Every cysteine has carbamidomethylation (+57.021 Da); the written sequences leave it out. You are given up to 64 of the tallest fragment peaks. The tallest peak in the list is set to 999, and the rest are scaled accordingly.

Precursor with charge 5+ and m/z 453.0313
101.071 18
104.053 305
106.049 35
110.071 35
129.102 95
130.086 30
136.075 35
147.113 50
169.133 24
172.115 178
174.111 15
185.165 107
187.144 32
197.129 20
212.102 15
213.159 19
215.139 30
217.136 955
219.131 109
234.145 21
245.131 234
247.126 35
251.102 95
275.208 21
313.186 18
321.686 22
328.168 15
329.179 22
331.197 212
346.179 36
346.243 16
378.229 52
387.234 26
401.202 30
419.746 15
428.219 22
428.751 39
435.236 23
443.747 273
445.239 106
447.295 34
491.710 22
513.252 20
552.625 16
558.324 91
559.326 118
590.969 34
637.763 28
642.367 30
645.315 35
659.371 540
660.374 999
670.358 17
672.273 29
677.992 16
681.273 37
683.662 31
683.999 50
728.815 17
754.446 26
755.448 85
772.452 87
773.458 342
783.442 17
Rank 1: LVDYDSARHHYESLQTAKK
P(correct): 90%
Next best: none close
Modifications: none | Precursor error: -1.6 ppm | Matched intensity: 16% | Bond coverage: 8 of 18 | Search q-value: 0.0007 | Protein: Myc box-dependent-interacting protein 1 (BIN1, O00499) | Position in protein: 147-165 | Precursor neutral mass: 2260.120 Da
Fragment matches:
y1	147.113
y2	275.208
y3	346.243
y4	447.295
y14^3	552.625
y15^3	590.969
y16^3	645.315
y17^3	683.662
b2	213.159
y1-18	129.102
y1-17	130.086
y5-17	558.324
y8-18^2	443.747
a2	185.165
imm Q	101.071
imm H	110.071
imm Y	136.075
y17^3 M+1	683.999

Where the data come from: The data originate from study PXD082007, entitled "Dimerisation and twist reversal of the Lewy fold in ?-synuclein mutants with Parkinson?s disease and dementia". Sample from Homo sapiens. Sample details: material: brain; extract: sarkosyl-insoluble fraction; clinical group: Parkinson's disease; method: label-free LC-MS/MS, Q Exactive Plus. Digestion of the proteins employed trypsin. Peptide fragmentation: HCD.